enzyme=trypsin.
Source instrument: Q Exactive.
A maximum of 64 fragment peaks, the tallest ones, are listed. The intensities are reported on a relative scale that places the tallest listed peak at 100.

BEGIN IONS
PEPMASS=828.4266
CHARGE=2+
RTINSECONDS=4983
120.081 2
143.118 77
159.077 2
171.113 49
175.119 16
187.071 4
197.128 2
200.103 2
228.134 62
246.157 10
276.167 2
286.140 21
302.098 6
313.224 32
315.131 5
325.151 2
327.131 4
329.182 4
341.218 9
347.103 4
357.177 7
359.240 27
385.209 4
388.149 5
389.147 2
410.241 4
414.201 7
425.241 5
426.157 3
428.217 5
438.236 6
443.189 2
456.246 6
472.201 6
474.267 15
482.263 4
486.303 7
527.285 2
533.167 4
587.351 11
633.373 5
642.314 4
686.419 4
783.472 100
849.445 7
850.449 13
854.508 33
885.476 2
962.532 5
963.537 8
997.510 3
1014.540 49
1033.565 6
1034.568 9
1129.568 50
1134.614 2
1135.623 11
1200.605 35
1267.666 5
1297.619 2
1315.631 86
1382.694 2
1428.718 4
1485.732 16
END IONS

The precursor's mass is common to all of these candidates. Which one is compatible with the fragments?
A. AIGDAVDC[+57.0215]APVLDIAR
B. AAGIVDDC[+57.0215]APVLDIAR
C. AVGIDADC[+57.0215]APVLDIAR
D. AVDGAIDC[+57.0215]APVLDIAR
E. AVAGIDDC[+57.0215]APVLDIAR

AVGIDADC[+57.0215]APVLDIAR, candidate C. For the b and y ions, the match counts are 15 for A, 14 for B, 21 for C, 17 for D and 15 for E.

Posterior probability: 99%
Peak annotations: 175.12 -> y(1) +R; 246.16 -> y(2) +A; 359.24 -> y(3) +I; 474.27 -> y(4) +D; 587.35 -> y(5) +L; 686.42 -> y(6) +V; 783.47 -> y(7) +P; 854.51 -> y(8) +A; 1014.54 -> y(9) +C[+57.0215]; 1129.57 -> y(10) +D; 1200.61 -> y(11) +A; 1315.63 -> y(12) +D; 1428.72 -> y(13) +I; 1485.73 -> y(14) +G; 171.11 -> b(2) +AV; 228.13 -> b(3) +G; 341.22 -> b(4) +I; 456.25 -> b(5) +D; 527.29 -> b(6) +A; 642.31 -> b(7) +D; 1297.62 -> b(13); 997.51 -> y(9)-NH3; 438.24 -> b(5)-H2O; 143.12 -> a(2); 313.22 -> a(4); 187.07 -> internal DA; 197.13 -> internal PV; 286.14 -> internal GID; 302.10 -> internal DAD; 347.10 -> internal ADC[+57.0215]; 357.18 -> internal GIDA; 385.21 -> internal VGID; 425.24 -> internal PVLD
Probable co-eluting peptide: TGNDMTALSEFPITR (2+), giving 159.08 -> b(2); 276.17 -> y(2); 388.15 -> b(4); 486.30 -> y(4); 633.37 -> y(5); 849.45 -> y(7); 962.53 -> y(8); 1033.57 -> y(9); 1134.61 -> y(10)